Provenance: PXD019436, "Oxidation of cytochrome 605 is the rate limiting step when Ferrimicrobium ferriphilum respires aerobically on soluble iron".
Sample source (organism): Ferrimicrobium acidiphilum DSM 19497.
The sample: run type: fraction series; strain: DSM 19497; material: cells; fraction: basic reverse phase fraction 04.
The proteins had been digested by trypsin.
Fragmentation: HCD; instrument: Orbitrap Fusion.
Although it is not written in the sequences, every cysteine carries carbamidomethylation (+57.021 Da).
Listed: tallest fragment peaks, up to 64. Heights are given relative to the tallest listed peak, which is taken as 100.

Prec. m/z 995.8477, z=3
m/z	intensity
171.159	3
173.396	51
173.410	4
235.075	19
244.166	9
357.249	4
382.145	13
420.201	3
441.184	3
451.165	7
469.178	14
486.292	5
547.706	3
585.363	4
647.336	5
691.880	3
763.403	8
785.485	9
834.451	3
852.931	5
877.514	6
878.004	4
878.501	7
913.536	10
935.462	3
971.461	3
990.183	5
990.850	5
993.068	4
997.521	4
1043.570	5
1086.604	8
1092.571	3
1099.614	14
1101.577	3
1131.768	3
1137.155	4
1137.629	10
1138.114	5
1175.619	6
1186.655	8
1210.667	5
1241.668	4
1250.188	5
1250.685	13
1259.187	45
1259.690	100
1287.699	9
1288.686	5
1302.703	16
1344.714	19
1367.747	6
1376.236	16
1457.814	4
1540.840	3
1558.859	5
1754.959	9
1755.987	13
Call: SM(ox)FSPFTSTTKPVTLGTSWQTVVELPK
Probability correct: 0.99
Chemical formula: C136H213N31O42S; Calculated monoisotopic mass: 2984.5205 Da; Mass error: +0.3 ppm; Intensity explained: 70%; Taxon: Ferrimicrobium acidiphilum; Order not shown by the fragments: S1-M2, F6-T7, S8-K11, P12-V13, T21-V22, P26-K27
Peaks accounted for: 1259.690 is y23²⁺ isotope, 1259.187 is y23²⁺, 1344.714 is y12, 235.075 is b2, 1302.703 is y24²⁺, 1376.236 is y25²⁺, 469.178 is b4, 1099.614 is y9, 1250.685 is y23-NH3²⁺, 382.145 is b3, 913.536 is y8, 1754.959 is y16, 244.166 is y2, 785.485 is y7, 1287.699 is y11, 1186.655 is y10, 1086.604 is y20²⁺, 451.165 is b4-H2O, 878.501 is y16²⁺ isotope, 1367.747 is y25-NH3²⁺, 1210.667 is y22²⁺, 1250.188 is y23-H2O²⁺, 1558.859 is y14, 990.183 is p-NH3³⁺, 486.292 is y4, 357.249 is y3, 878.004 is y16²⁺, 1457.814 is y13, 585.363 is y5, 1540.840 is y14-H2O, 935.462 is b18-NH3²⁺, 441.184 is a4